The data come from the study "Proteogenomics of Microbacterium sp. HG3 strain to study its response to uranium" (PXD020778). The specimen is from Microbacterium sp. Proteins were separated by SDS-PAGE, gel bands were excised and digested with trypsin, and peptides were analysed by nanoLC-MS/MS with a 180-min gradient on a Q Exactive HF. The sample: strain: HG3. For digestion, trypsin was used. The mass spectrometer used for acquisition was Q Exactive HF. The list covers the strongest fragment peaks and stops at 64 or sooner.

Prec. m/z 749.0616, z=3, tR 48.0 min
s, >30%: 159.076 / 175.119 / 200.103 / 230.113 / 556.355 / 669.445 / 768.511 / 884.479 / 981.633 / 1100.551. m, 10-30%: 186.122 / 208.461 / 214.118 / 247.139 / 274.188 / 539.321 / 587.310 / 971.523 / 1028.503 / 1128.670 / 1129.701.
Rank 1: SAAQQSSGSGQQFNVVLPVGKR
Confidence in the match: 0.90
Modifications: none
Mass error: +0.8 ppm
Cleavages seen: 8 of 21
Observed mass: 2244.163 Da
Order taken from the database: S1-A2, Q4-Q12, N14-V15, P18-K21
Ion assignments:
159.076: b2
175.119: y1
186.122: int(GK)
200.103: int(AQ)
214.118: int(NV)
230.113: b3
539.321: y5-17
556.355: y5
669.445: y6
768.511: y7
981.633: y9
1128.670: y10